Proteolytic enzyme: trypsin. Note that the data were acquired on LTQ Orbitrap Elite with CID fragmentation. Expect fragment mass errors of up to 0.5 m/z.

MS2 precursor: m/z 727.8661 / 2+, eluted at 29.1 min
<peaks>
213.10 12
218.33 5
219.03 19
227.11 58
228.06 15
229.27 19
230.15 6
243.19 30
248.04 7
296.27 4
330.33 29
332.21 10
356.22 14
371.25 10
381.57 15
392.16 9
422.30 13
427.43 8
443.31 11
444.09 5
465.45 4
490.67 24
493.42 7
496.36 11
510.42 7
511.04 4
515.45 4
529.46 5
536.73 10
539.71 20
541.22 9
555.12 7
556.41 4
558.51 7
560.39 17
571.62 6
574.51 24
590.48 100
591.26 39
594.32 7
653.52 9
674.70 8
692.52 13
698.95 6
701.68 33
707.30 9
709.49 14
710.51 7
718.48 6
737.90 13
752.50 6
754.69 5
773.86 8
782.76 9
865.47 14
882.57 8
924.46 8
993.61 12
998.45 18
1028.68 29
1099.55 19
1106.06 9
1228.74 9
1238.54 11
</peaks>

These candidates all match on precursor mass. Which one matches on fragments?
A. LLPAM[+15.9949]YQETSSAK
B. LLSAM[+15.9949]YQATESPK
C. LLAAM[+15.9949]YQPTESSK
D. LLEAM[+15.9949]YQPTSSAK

Option D, LLEAM[+15.9949]YQPTSSAK. Matching the b and y ions to the spectrum gives 5 for A, 3 for B, 2 for C and 13 for D.

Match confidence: secure
Fragment assignments:
ion	m/z
y2	218.33
b2	227.11
b3	356.22
y4	392.16
b4	427.43
y5	493.42
b5-H2O	556.41
b5	574.51
y6	590.48
y7	718.48
b7	865.47
y9	1028.68
y10	1099.55
y11	1228.74